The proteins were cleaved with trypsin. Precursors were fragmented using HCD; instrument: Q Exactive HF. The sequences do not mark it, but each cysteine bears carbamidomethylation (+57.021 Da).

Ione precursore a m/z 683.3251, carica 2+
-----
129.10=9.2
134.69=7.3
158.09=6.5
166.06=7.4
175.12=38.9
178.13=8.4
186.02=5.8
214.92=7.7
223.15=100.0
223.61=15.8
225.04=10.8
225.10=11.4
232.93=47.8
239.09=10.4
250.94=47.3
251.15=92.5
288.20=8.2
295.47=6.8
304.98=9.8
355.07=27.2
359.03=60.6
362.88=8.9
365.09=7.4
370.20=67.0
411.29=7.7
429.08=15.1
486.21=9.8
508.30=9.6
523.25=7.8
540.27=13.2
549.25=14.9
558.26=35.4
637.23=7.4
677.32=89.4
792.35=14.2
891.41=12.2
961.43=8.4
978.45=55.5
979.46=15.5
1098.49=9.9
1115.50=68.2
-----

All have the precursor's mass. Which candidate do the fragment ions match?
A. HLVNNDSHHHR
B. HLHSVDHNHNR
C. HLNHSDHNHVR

B, that is, HLHSVDHNHNR. Ion types: b and y; matched: 4 for A, 9 for B and 4 for C.

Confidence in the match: secure, 99%
Assignments:
m/z 158.09: y1-NH3
m/z 175.12: y1
m/z 223.15: a2
m/z 225.10: HS internal
m/z 251.15: b2
m/z 370.20: b3-H2O
m/z 540.27: y4
m/z 549.25: y9-H2O 2+
m/z 558.26: y9 2+
m/z 677.32: y5
m/z 792.35: y6
m/z 891.41: y7
m/z 961.43: y8-NH3
m/z 978.45: y8
m/z 1098.49: y9-NH3
m/z 1115.50: y9